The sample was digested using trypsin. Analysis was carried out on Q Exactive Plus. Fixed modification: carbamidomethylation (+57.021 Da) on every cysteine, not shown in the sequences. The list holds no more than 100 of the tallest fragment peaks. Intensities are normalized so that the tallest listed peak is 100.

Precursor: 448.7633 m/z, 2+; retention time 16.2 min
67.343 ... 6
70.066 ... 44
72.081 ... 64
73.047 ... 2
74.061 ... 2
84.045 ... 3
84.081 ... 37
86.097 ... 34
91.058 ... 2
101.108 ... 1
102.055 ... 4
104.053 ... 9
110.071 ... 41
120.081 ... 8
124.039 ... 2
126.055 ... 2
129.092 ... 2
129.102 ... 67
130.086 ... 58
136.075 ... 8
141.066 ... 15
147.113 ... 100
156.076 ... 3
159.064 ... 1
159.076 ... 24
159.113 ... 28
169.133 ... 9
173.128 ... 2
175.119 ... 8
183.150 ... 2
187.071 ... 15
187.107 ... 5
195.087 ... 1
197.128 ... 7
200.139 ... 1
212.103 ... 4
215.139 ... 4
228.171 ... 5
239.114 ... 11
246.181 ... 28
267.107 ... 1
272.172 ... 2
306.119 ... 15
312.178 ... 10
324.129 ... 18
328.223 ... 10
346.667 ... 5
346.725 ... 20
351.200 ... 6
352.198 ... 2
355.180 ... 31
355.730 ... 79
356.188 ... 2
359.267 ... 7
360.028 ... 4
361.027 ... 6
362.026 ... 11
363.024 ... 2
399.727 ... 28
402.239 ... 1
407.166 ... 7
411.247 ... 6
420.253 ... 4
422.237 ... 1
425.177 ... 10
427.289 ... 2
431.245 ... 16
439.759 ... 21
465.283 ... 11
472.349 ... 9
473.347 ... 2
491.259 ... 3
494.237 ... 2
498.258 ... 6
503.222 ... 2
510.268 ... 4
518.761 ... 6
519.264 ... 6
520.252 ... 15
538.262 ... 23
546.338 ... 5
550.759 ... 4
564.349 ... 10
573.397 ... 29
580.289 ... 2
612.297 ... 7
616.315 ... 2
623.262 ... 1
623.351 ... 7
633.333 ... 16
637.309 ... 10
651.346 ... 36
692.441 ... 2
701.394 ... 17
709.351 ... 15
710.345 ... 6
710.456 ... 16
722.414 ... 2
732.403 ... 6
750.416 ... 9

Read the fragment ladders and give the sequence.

At charge 2+, a precursor m/z of 448.7633 gives a neutral mass of 895.512 Da.

y ladder, read from the C-terminal end, beginning with water plus a proton (19.018):
y1 147.113: +128.095 = K
y2 246.181: +99.068 = V
y3 359.267: +113.086 = L/I
y4 472.349: +113.082 = L/I
y5 573.397: +101.048 = T
y6 710.456: +137.059 = H
The whole peptide (MH+) lies 186.06 above the last y ion, matching a gap that fits W, or A + D, or E + G (order open)

We read the b series from the N-terminus, starting from a proton (1.007):
b ion 187.071: +186.064 = a gap that fits W, or A + D, or E + G (order open)
b ion 324.129: +137.058 = H
b ion 425.177: +101.048 = T
b ion 538.262: +113.085 = L/I
b ion 651.346: +113.084 = L/I
b ion 750.416: +99.070 = V
From the final b ion to the full peptide (MH+, water subtracted): 128.09 = K

Sequence with mass gaps: <186.064>HTLLVK. L = Leu or Ile.

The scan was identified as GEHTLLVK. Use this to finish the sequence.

GE weighs 186.064, for the gap of 186.064.
The peptide's calculated mass is 895.513 Da.

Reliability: 0.99
Fragment ions:
- y1, 147.113
- y2, 246.181
- y3, 359.267
- y4, 472.349
- y5, 573.397
- y6, 710.456
- y6 2+, 355.730
- y7 2+, 420.253
- b2, 187.071
- b3, 324.129
- b4, 425.177
- b5, 538.262
- b6, 651.346
- b7, 750.416
- y1-H2O, 129.102
- y1-NH3, 130.086
- y2-H2O, 228.171
- y6-H2O, 692.441
- y6-H2O 2+, 346.725
- y7-H2O 2+, 411.247
- b3-H2O, 306.119
- b4-H2O, 407.166
- b5-H2O, 520.252
- b6-H2O, 633.333
- b7-H2O, 732.403
- a2, 159.076
- a5, 510.268
- a6, 623.351
- a7, 722.414
- parent-H2O 2+, 439.759
- internal-TL-H2O, 197.128
- internal-TL, 215.139
- internal-HT, 239.114
- internal-EH, 267.107
- internal-TLL, 328.223
- internal-HTL, 352.198
- internal-TLLV, 427.289
- internal-HTLL, 465.283
- immonium V, 72.081
- immonium T, 74.061
- immonium E-H2O, 84.045
- immonium K-NH3, 84.081
- immonium L/I, 86.097
- immonium K, 101.108
- immonium E, 102.055
- immonium H, 110.071